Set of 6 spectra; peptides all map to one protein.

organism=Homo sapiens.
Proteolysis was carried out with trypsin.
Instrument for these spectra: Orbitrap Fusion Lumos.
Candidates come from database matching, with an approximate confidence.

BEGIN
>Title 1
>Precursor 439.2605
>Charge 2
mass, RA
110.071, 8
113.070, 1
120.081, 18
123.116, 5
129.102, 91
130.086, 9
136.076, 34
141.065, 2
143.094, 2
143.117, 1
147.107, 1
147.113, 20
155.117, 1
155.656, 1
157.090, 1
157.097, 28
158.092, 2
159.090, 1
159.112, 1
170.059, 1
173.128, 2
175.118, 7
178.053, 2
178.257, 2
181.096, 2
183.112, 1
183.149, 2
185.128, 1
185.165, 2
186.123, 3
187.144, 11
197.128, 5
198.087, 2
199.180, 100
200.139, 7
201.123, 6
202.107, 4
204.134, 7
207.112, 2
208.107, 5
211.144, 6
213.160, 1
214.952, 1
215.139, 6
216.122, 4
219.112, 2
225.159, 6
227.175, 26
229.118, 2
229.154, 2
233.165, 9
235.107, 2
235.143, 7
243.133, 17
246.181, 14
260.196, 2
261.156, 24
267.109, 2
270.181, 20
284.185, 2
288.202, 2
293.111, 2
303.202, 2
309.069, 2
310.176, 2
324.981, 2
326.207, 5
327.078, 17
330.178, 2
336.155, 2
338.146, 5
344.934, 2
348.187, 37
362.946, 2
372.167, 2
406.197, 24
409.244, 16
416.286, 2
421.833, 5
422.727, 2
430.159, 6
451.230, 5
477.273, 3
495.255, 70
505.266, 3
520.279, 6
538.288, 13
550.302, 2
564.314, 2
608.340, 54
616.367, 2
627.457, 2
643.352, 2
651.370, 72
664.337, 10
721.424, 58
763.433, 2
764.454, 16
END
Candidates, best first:
* GVLLFSGGK	very strong
Fragment annotation: 120.081: imm F, 129.102: a2, 130.086: y1-NH3, 147.113: y1, 157.097: b2, 185.165: internal VL-CO, 186.123: y2-H2O, 199.180: internal LL-CO, 204.134: y2, 207.112: internal FS-CO, 213.160: internal VL, 227.175: internal LL, 235.107: internal FS, 261.156: y3, 270.181: b3, 330.178: y4-H2O, 348.187: y4, 495.255: y5, 608.340: y6, 721.424: y7

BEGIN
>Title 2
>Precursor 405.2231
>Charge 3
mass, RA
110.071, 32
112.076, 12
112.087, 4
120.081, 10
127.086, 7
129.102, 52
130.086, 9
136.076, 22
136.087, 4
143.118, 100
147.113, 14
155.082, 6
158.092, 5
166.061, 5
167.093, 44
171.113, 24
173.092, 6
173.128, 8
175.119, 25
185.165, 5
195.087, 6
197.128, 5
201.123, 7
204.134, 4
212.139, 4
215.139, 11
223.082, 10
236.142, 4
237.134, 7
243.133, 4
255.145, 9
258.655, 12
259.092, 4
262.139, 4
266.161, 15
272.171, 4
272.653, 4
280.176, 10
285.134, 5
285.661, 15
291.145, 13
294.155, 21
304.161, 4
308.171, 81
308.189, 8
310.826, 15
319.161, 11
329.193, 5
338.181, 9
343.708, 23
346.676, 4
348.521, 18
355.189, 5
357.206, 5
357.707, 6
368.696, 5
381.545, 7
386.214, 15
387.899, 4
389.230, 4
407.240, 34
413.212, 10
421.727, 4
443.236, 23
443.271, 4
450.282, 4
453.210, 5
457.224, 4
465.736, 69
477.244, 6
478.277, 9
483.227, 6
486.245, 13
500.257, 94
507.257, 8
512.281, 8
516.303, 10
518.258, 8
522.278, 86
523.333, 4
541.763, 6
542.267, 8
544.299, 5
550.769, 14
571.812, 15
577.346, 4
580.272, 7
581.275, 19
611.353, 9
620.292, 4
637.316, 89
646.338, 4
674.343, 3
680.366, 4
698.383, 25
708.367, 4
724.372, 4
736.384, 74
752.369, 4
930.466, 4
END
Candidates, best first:
* AVLH[+57.0215]VHGGGGPR	strong
Fragment annotation: 110.071: imm H, 112.087: imm R-NH3, 127.086: internal GP-CO, 143.118: a2, 155.082: internal GP, 158.092: y1-NH3, 167.093: internal HG-CO, 171.113: b2, 175.119: y1, 195.087: internal HG, 237.134: internal VH, 255.145: y2-NH3, 266.161: internal H[+57.0215]V-CO, 272.171: y2, 280.176: internal LH[+57.0215]-CO, 294.155: internal H[+57.0215]V, 308.171: internal LH[+57.0215], 310.826: y9 3+, 319.161: y7 2+, 329.193: y3, 348.521: y10 3+, 357.707: b6 2+, 368.696: y8 2+, 381.545: y11 3+, 386.214: y4, 407.240: internal VLH[+57.0215], 443.236: y5, 450.282: a4, 457.224: y9-NH3 2+, 465.736: y9 2+, 478.277: b4, 483.227: y6-NH3, 500.257: y6, 522.278: y10 2+, 544.299: internal LH[+57.0215]VH, 571.812: y11 2+, 577.346: b5, 620.292: y7-NH3, 637.316: y7, 736.384: y8, 930.466: y9

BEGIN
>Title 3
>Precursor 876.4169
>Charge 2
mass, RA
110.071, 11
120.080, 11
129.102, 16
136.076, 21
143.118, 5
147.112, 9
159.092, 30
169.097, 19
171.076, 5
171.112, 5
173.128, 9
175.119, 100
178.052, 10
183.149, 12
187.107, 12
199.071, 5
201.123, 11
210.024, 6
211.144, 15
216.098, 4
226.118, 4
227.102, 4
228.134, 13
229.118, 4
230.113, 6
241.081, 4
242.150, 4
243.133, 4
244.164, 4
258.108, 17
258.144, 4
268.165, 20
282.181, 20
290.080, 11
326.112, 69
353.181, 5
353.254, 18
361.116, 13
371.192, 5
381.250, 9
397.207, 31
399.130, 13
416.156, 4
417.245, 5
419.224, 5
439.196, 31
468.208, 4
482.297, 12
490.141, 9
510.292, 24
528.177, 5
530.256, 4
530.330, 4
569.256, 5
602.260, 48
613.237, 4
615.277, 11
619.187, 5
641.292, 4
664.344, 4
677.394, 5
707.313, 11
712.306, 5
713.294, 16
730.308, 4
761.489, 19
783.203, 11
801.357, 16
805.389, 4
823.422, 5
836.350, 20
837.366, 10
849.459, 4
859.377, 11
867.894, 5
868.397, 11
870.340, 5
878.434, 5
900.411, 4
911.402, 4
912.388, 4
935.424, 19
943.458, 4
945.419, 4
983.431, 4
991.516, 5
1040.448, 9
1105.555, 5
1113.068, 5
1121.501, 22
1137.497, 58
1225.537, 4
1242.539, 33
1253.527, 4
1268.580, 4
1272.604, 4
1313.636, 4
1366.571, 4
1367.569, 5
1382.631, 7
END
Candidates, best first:
* LPAVEPTDQAQYLC[+47.9847]R	strong
Fragment annotation: 136.076: imm Y, 175.119: y1, 183.149: a2, 211.144: b2, 268.165: internal PAV, 282.181: b3, 326.112: y2, 353.254: a4, 381.250: b4, 397.207: internal PAVE, 439.196: y3, 482.297: a5, 510.292: b5, 602.260: y4, 641.292: internal PTDQAQ, 713.294: y5-NH3, 801.357: y6, 823.422: b8, 867.894: parent-NH3 2+, 912.388: y7-NH3, 1242.539: y10, 1313.636: b12

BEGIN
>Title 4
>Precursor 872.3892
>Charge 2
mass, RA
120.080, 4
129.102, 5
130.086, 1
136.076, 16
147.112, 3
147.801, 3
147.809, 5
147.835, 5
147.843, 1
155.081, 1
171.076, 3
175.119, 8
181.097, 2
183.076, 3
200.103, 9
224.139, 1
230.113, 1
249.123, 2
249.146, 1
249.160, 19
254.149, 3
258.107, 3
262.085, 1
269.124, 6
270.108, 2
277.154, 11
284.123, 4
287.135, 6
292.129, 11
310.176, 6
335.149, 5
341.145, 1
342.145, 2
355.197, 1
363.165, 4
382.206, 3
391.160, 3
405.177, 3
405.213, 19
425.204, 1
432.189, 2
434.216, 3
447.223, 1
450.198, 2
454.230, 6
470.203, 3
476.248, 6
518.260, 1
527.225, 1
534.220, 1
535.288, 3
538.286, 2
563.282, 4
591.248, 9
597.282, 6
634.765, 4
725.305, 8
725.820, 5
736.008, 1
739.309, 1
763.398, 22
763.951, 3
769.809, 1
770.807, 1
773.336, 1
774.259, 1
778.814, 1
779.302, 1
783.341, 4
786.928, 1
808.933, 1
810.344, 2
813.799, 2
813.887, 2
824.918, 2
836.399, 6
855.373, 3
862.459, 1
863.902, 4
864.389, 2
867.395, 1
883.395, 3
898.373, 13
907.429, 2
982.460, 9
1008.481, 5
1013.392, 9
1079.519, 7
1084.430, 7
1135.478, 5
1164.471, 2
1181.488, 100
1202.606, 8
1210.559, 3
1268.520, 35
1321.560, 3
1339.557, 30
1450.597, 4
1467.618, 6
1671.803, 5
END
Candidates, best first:
* LYQASPADS[+27.9949]GEYVC[+57.0215]R	strong
Fragment annotation: 136.076: imm Y, 175.119: y1, 200.103: internal QA, 249.160: a2, 269.124: internal QAS-H2O, 277.154: b2, 284.123: internal PAD, 287.135: internal QAS, 292.129: internal YQ, 335.149: y2, 363.165: internal YQA, 405.213: b3, 434.216: y3, 450.198: internal YQAS, 476.248: b4, 535.288: a5, 563.282: b5, 591.248: y10 2+, 597.282: y4, 634.765: y11 2+, 725.305: y13-H2O 2+, 783.341: y6, 898.373: y7, 1013.392: y8, 1084.430: y9, 1164.471: y10-NH3, 1181.488: y10, 1268.520: y11, 1339.557: y12, 1450.597: y13-NH3, 1467.618: y13

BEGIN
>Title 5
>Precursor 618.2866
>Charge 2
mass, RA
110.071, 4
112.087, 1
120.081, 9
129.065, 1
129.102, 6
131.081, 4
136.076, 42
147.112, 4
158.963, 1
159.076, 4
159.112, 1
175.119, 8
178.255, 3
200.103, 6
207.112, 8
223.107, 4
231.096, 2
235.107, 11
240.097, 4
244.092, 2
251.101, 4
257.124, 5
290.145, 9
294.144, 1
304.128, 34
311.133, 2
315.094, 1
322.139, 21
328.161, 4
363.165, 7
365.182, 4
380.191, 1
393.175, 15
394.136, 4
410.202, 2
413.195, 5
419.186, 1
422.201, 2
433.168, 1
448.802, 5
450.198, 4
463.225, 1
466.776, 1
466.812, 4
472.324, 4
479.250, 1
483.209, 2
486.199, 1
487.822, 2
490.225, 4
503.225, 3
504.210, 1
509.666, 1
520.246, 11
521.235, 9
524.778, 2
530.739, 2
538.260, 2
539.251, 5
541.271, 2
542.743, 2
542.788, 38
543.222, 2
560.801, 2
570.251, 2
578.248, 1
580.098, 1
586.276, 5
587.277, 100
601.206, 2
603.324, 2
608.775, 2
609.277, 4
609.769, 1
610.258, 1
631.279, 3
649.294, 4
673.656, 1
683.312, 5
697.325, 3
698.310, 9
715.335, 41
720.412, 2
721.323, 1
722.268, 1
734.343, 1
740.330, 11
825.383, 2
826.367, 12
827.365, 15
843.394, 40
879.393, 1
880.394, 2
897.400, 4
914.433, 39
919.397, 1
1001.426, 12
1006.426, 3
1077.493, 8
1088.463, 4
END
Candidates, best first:
* ASYAQQPAES[+27.9949]R	strong
Fragment annotation: 112.087: imm R-NH3, 131.081: a2, 136.076: imm Y, 159.076: b2, 175.119: y1, 200.103: internal AQ, 207.112: internal YA-CO, 223.107: internal SY-CO, 235.107: internal YA, 251.101: internal SY, 257.124: internal QQ, 290.145: y2, 294.144: y5 2+, 304.128: b3-H2O, 322.139: b3, 328.161: internal AQQ, 363.165: internal YAQ, 365.182: a4, 393.175: b4, 413.195: y7-H2O 2+, 419.186: y3, 422.201: y7 2+, 450.198: internal SYAQ, 490.225: y4, 503.225: b5-H2O, 504.210: b5-NH3, 521.235: b5, 530.739: y9-NH3 2+, 539.251: y9 2+, 570.251: y5-NH3, 587.277: y5, 609.277: parent-H2O 2+, 609.769: parent-NH3 2+, 631.279: b6-H2O, 649.294: b6, 697.325: y6-H2O, 698.310: y6-NH3, 715.335: y6, 825.383: y7-H2O, 826.367: y7-NH3, 843.394: y7, 897.400: y8-NH3, 914.433: y8, 1077.493: y9

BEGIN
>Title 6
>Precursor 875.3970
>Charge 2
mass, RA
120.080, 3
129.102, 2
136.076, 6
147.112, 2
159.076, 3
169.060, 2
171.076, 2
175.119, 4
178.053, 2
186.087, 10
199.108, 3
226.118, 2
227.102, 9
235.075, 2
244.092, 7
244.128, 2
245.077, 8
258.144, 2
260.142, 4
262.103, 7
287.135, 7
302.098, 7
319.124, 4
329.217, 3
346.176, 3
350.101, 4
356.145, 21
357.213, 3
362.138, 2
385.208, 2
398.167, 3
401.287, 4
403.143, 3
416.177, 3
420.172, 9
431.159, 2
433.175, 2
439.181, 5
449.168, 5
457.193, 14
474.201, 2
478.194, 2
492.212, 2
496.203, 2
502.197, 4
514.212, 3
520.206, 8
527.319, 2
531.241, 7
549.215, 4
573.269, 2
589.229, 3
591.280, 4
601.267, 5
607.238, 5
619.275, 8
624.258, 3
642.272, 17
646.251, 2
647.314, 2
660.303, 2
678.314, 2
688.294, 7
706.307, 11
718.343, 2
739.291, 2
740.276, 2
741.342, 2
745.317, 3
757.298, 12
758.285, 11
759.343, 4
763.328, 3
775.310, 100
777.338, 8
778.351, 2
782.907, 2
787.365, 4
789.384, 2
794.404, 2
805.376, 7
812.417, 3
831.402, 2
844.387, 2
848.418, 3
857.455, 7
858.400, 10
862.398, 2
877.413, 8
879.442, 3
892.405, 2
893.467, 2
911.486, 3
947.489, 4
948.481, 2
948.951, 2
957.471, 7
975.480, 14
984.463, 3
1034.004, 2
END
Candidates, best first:
* VSGISM[+15.9949]DVAVPEETGQD	very strong
Fragment annotation: 159.076: internal TG, 186.087: internal GQ, 199.108: internal PE-CO, 226.118: b3-H2O, 227.102: internal PE, 235.075: internal SM[+15.9949], 244.092: y2-H2O, 244.128: b3, 245.077: y2-NH3, 258.144: internal SGI, 262.103: y2, 287.135: internal TGQ, 302.098: y3-NH3, 319.124: y3, 329.217: a4, 350.101: internal SM[+15.9949]D, 356.145: internal PEE, 357.213: b4, 362.138: internal M[+15.9949]DV, 385.208: internal DVAV, 403.143: y4-NH3, 416.177: internal ETGQ, 420.172: y4, 433.175: internal M[+15.9949]DVA, 449.168: internal SM[+15.9949]DV, 457.193: internal PEET, 514.212: internal PEETG, 549.215: y5, 573.269: b6-H2O, 591.280: b6, 642.272: internal PEETGQ, 678.314: a7, 688.294: b7-H2O, 706.307: b7, 757.298: y7-H2O, 758.285: y7-NH3, 775.310: y7, 787.365: b8-H2O, 805.376: b8, 812.417: b9-CH4SO, 858.400: b9-H2O, 911.486: b10-CH4SO, 947.489: a10, 957.471: b10-H2O, 975.480: b10

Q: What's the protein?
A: Basement membrane-specific heparan sulfate proteoglycan core protein (HSPG2, P98160).